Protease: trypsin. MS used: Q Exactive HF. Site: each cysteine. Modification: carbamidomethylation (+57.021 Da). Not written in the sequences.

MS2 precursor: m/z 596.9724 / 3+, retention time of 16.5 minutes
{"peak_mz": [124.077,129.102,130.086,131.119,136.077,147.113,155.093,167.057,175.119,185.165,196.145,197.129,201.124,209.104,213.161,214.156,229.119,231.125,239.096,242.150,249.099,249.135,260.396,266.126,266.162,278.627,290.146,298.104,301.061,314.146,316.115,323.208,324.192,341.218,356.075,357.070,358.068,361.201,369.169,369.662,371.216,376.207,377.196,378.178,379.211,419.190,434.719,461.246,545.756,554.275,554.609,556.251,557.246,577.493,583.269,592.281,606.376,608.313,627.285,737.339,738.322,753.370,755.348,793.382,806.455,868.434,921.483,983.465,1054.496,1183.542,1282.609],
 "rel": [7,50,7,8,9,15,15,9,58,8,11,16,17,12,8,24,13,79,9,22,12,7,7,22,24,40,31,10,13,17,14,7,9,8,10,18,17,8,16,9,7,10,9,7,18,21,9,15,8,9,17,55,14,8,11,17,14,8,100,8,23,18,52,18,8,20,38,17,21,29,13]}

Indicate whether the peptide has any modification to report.
No modification to report.

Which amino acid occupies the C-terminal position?
It is arginine (R).

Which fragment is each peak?
y1 = 175.119; internal-LV-CO = 185.165; internal-VE-CO = 201.124; internal-AH = 209.104; internal-LV = 213.161; internal-QL-CO = 214.156; internal-VE = 229.119; internal-QL = 242.150; b2-NH3 = 249.135; internal-HQ = 266.126; b2 = 266.162; y4(2+) = 278.627; y2 = 290.146; internal-EAD-H2O = 298.104; y5(2+) = 314.146; internal-EAD = 316.115; internal-QLV = 341.218; y6-H2O(2+) = 369.169; y6-NH3(2+) = 369.662; b3-H2O = 376.207; b3-NH3 = 377.196; y6(2+) = 378.178; internal-HQL = 379.211; y3 = 419.190; y7(2+) = 434.719; b8(2+) = 461.246; y14(3+) = 554.275; y14(3+) 13C = 554.609; y4 = 556.251; y10-H2O(2+) = 583.269; y10(2+) = 592.281; b5 = 606.376; y5 = 627.285; y6-H2O = 737.339; y6-NH3 = 738.322; y13-H2O(2+) = 753.370; y6 = 755.348; b7 = 806.455; y7 = 868.434; b8 = 921.483; y8 = 983.465; y9 = 1054.496; y10 = 1183.542; y11 = 1282.609

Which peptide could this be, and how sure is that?
KHQLVEADIQAHEDR (99%)